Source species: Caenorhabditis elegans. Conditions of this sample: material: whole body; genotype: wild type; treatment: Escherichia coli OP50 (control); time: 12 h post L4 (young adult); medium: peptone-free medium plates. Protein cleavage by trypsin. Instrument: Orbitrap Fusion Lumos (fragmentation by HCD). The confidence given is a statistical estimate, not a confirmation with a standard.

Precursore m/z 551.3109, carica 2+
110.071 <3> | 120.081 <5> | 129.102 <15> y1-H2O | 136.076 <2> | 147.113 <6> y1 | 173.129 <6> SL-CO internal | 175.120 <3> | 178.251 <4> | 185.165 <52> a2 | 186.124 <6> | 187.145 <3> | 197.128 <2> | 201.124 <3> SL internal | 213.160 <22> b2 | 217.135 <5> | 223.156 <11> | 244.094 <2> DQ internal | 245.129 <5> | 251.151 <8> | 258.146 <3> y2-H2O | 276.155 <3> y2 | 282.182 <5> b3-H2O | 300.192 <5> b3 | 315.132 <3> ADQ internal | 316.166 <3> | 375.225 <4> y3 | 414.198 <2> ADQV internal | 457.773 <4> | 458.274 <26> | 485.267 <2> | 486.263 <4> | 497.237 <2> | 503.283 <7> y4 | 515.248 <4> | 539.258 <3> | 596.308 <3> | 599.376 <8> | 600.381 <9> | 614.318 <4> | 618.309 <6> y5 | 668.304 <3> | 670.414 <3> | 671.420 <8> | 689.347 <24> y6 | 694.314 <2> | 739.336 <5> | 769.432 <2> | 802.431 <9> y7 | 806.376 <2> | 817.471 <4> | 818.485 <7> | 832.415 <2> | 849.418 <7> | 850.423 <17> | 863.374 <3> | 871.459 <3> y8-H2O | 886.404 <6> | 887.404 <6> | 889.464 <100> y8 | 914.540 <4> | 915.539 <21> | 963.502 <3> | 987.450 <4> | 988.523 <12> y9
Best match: IVSLADQVEK (99%)
Modifications: none | Chemical formula: C48H84N12O17 | Error: -0.4 ppm | Backbone bonds with an ion: 9 of 9 | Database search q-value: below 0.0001 | Source protein: Protein disulfide-isomerase 1 (pdi-1, Q17967) | Residues: 317-326 | Protein's organism: Caenorhabditis elegans | Neutral mass: 1100.607 Da